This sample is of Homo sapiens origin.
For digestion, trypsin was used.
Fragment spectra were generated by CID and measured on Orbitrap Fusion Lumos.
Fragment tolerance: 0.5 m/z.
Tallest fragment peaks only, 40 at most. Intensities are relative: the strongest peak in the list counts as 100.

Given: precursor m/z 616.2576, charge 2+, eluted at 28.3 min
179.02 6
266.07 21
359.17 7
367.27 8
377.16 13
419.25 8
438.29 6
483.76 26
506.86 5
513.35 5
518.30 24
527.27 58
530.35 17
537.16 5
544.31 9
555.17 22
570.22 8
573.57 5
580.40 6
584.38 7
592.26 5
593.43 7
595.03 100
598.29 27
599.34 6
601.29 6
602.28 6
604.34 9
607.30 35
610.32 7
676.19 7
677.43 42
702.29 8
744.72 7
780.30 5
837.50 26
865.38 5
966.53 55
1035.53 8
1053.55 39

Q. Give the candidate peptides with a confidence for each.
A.
1) [+229.1629]-HYFC[+57.0215]ESC[+57.0215] (99%)

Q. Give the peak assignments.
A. 179.02 (y1), 266.07 (y2), 367.27 (b1), 377.16 (y3-H2O), 419.25 (b4++), 483.76 (b5++), 513.35 (b2-NH3), 518.30 (b6-H2O++), 527.27 (b6++), 530.35 (b2), 537.16 (y4-H2O), 555.17 (y4), 607.30 (precursor-H2O++), 677.43 (b3), 702.29 (y5), 837.50 (b4), 865.38 (y6), 966.53 (b5), 1035.53 (b6-H2O), 1053.55 (b6)

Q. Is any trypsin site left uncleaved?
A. There are none.

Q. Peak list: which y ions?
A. y1, y2, y4, y5 and y6.